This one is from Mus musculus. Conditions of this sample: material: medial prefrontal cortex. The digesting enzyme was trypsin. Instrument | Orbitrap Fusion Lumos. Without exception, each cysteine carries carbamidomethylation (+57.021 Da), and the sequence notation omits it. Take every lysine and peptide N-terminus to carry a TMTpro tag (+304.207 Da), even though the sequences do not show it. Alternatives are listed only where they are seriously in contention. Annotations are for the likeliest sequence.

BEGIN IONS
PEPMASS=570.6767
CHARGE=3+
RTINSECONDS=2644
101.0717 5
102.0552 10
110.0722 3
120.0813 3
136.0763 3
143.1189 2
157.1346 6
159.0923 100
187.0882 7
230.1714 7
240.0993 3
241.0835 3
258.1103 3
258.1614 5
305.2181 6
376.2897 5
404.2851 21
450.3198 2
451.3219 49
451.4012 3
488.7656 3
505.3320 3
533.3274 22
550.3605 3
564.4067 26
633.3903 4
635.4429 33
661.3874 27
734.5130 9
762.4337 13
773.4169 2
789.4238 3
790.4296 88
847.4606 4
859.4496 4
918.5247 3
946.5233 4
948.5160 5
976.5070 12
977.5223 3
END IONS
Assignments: 101.07 is imm. Q, 102.06 is imm. E, 159.09 is imm. W, 240.10 is EQ-H2O internal, 258.11 is EQ internal, 305.22 is whole tag, 376.29 is a1, 404.29 is b1, 451.32 is y1, 505.33 is a2, 533.33 is b2, 564.41 is y2, 633.39 is a3, 635.44 is y3, 661.39 is b3, 734.51 is y4, 762.43 is a4, 790.43 is b4, 948.52 is a5, 976.51 is b5
Ranked matches:
- VEQEWVAIK, 99%
Modified residues: only the fixed ones
Formula: C67[13C]14H130N14[15N]4O21
Theoretical neutral mass: 1709.0009 Da
Precursor mass error: +4.3 ppm
Explained intensity: 86%
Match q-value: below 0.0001
Protein match: Dual specificity tyrosine-phosphorylation-regulated kinase 1A (Dyrk1a, Q61214)
Protein positions: 180-188
Measured neutral mass: 1709.008 Da
Stretches of unproven order: none